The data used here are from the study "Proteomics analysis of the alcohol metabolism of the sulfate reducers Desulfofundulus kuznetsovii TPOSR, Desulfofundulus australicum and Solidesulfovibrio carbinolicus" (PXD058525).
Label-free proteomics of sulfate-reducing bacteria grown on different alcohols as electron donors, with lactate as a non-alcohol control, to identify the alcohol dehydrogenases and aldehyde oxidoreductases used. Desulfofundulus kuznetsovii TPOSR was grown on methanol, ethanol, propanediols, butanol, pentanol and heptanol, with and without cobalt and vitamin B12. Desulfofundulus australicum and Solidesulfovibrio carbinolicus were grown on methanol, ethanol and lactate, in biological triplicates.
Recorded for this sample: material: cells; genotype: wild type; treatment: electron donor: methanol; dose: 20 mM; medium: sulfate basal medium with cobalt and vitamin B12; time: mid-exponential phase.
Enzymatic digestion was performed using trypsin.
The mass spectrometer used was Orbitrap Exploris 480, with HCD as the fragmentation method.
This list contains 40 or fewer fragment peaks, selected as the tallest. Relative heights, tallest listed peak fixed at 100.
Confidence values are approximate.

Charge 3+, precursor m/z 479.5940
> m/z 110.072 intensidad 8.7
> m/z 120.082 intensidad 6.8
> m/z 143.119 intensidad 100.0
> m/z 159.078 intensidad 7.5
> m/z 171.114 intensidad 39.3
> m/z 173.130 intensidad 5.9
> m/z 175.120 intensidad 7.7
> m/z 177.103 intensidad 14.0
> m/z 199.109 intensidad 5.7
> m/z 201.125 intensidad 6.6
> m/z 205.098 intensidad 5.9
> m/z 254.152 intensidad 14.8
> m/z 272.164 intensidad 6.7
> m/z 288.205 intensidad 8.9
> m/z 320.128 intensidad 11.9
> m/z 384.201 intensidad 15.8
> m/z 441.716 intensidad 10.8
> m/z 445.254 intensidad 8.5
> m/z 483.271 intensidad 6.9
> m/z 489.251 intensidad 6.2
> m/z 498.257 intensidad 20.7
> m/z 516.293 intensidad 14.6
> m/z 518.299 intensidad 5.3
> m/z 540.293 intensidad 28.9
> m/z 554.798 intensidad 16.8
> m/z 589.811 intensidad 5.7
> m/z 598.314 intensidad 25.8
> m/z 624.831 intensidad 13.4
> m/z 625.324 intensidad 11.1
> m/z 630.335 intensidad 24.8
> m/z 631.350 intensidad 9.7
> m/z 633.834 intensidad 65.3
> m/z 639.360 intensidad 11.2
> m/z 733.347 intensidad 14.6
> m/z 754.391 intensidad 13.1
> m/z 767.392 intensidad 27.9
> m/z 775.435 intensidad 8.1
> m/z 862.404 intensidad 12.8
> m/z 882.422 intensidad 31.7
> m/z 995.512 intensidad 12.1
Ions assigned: imm H at 110.07, a2 at 143.12, internal AS at 159.08, b2 at 171.11, internal SL-CO at 173.13, y1 at 175.12, internal SL at 201.13, internal ASL-H2O at 254.15, internal ASL at 272.16, y7²⁺ at 384.20, y8²⁺ at 441.72, y4 at 445.25, y9-H2O²⁺ at 489.25, y9²⁺ at 498.26, y5 at 516.29, y10²⁺ at 554.80, y11²⁺ at 598.31, y12-H2O²⁺ at 624.83, y12-NH3²⁺ at 625.32, y6 at 630.34, y12²⁺ at 633.83, y7 at 767.39, y8 at 882.42, y9 at 995.51
Matches: {"AVASLLDHNAAQAR": 0.99}
Mods: none | Chemical formula: C60H101N21O20 | Explained intensity: 75% | Protein: Phosphate-specific transport system accessory protein PhoU (phoU, A0A4P6HNI4) | Protein positions: 30-43 | Neutral mass: 1435.760 Da | Order not shown by the fragments: A1-V2, A11-A13
Apparently also in the isolation window: GFDVGPNPR (2+), giving b2 at 205.10, b3 at 320.13, y4 at 483.27, y5 at 540.29, y6 at 639.36, y7 at 754.39